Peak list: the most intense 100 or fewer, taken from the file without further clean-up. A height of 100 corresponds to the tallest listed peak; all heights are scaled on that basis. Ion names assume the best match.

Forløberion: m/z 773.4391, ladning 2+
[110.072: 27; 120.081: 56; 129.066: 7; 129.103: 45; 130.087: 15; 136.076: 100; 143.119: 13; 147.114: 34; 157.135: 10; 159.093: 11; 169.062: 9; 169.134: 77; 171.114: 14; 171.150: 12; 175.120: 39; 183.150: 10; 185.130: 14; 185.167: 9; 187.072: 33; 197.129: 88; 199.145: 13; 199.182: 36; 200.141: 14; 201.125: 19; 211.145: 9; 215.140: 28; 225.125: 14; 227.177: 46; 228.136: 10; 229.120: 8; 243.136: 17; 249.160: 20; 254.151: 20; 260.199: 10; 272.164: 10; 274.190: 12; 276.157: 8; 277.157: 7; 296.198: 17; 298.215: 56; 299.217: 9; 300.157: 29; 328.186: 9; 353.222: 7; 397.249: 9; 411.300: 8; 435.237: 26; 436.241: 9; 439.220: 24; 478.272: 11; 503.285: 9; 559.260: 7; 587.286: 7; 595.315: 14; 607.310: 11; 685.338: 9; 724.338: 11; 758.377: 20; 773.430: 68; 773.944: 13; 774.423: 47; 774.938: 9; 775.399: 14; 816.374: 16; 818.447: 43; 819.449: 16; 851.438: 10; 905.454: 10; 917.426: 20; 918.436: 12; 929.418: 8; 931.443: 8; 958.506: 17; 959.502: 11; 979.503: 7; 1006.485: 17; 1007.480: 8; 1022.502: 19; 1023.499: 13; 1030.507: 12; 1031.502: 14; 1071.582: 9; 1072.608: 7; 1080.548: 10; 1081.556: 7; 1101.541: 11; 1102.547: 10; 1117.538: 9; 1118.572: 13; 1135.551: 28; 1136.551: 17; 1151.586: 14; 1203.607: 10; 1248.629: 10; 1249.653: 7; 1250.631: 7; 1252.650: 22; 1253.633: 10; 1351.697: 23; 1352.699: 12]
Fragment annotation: y1 +K at 147.114 | y2 +I at 260.199 | y4 +EN at 503.285 | y7 +PFA at 818.447 | y9 +GM[+15.9949] at 1022.502 | b2 +LL at 227.177 | b3 +A at 298.215 | b4 +L at 411.300 | y1-H2O at 129.103 | y1-NH3 at 130.087 | y9-CH4SO at 958.506 | y10-NH3 at 1118.572 | a2 at 199.182 | immonium F at 120.081 | b3 M+1 at 299.217 | y7 M+1 at 819.449 | y9-CH4SO M+1 at 959.502 | y9 M+1 at 1023.499
Sequence: LLALLGM[+15.9949]PFAENIK 0.99
Formula: C72H120N16O19S
Calculated mass: 1544.8636 Da
Mass error: +0.0 ppm
Share of listed intensity explained: 24%
Backbone bonds with an ion: 8 of 13
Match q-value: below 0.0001
Stretches of unproven order: G6-M7, P8-A10, E11-N12
Probably co-isolated: EGLLETFYGVYEK, 2+, precursor 774.39. Ions: b2 at 187.072 | y2 at 276.157 | b3 at 300.157 | y3 at 439.220 | y5 at 595.315 | y6 at 758.377 | y10 at 1248.629

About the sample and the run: Protein cleavage by trypsin. Fragmentation by HCD.